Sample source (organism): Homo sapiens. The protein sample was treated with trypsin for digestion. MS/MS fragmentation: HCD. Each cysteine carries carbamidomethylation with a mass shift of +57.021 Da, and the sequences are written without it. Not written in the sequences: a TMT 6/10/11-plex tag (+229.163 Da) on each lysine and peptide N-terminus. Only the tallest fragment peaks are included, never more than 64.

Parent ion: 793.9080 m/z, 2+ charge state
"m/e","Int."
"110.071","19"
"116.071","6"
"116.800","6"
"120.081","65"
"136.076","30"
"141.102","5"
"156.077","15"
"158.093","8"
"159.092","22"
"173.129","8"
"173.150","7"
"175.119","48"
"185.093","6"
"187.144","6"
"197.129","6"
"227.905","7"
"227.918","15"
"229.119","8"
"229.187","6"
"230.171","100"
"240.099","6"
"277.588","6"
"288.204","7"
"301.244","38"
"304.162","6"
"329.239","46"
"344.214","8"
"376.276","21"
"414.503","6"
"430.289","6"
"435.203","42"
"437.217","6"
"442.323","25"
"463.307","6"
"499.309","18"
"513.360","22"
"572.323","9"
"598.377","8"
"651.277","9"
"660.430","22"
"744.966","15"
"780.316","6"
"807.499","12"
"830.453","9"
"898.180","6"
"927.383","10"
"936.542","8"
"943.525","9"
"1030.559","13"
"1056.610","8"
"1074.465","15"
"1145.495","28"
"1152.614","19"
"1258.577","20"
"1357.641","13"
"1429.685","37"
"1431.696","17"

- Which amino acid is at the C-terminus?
  Arginine (R)

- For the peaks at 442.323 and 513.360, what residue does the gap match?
  The gap amounts to 71.037; the matching residue is alanine (A) at residue mass 71.037.

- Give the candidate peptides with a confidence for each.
  VLAFFETDMER [near certain, 99%]

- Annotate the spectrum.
  175.119 → y1
304.162 → y2
435.203 → y3
651.277 → y5
780.316 → y6
927.383 → y7
1074.465 → y8
1145.495 → y9
1258.577 → y10
329.239 → b1
442.323 → b2
513.360 → b3
660.430 → b4
807.499 → b5
936.542 → b6
1152.614 → b8
158.093 → y1-NH3
301.244 → a1
120.081 → imm(F)
230.171 → cleaved tag

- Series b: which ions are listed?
  b1, b2, b3, b4, b5, b6 and b8.